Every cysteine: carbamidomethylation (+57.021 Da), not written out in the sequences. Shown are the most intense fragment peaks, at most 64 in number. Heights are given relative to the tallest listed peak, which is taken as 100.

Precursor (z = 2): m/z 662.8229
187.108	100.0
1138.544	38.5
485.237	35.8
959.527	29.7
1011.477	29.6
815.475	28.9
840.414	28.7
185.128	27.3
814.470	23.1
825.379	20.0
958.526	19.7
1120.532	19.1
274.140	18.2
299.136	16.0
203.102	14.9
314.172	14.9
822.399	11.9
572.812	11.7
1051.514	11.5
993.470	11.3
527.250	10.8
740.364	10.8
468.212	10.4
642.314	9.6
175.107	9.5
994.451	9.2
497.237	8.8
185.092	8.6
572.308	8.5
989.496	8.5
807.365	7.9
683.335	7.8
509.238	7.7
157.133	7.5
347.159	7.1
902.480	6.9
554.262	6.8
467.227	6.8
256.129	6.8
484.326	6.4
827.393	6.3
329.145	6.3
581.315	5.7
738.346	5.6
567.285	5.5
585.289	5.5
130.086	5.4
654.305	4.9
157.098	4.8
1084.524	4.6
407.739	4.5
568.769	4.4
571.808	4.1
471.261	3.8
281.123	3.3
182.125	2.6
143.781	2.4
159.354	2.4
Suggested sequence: LAEPSSGPTPNSPA [very high, 99%]
Formula: C56H89N15O22 | Mass error: +0.4 ppm | Explained intensity: 65% | Cleavages seen: 8 of 13 | Protein match: ATP-dependent Clp protease ATP-binding subunit ClpC1 (clpC1, A0A0D8FUM5) | Residues: 79-92 | Organism: Ferrimicrobium acidiphilum | Observed mass: 1323.631 Da | Specificity: one end was not made by the enzyme | Order not shown by the fragments: L1-A2, P4-S5, P8-T9, P10-N11, P13-A14
Annotation:
ion	m/z
PS-CO internal	157.098
a2	157.133
PS internal	185.092
b2	185.128
y2	187.108
y3-H2O	256.129
y3	274.140
PNS-H2O internal	281.123
PNS internal	299.136
b3	314.172
PSSG internal	329.145
y5-H2O	467.227
y5-NH3	468.212
y5	485.237
PTPNS internal	497.237
PSSGPT internal	527.250
b6-H2O	567.285
b6	585.289
b7	642.314
precursor-NH3(2+)	654.305
y7	683.335
y8	740.364
b9-H2O	822.399
y9	827.393
b9	840.414
y11-H2O	993.470
y11-NH3	994.451
y11	1011.477
b11	1051.514
b12-H2O	1120.532
b12	1138.544

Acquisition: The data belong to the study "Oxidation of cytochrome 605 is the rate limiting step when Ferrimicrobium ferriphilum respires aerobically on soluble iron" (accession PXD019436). Sampled organism(s): Ferrimicrobium acidiphilum DSM 19497. Conditions of this sample: strain: DSM 19497; material: cells. Cleaved with trypsin. Tandem mass spectra were obtained on Orbitrap Fusion by means of HCD fragmentation.